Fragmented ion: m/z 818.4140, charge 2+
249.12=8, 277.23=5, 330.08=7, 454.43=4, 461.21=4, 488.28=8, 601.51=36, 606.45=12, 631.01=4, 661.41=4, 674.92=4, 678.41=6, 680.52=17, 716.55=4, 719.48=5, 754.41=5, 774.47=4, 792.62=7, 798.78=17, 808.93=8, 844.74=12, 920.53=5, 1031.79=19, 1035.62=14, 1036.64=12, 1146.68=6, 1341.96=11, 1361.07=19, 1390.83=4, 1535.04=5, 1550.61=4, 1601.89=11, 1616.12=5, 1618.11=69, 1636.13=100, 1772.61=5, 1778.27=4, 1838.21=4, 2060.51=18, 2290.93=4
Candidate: YITLDGEKDINQVK
Match confidence: 99%
Formula: C72H118N18O25
Error: -23.3 ppm
Cleavages seen: 7 of 13
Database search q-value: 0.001
Protein's organism: Desulfonema limicola
Precursor neutral mass: 1634.813 Da
Peak assignments:
601.51	y5
680.52	y12 2+
1035.62	b9
606.45	b5
844.74	y7
1341.96	y12-H2O
249.12	a2
488.28	y4
792.62	b7
920.53	b8
277.23	b2
774.47	b7-H2O
716.55	y6
461.21	b8 2+
1390.83	b12

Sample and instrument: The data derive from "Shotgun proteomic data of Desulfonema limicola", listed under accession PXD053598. The sample material stems from Desulfonema limicola str. Jadebusen. The protease used was trypsin. Spectrometer: Bruker Daltonics amaZon series. Fragments were measured at unit resolution, so match them within 0.5 m/z.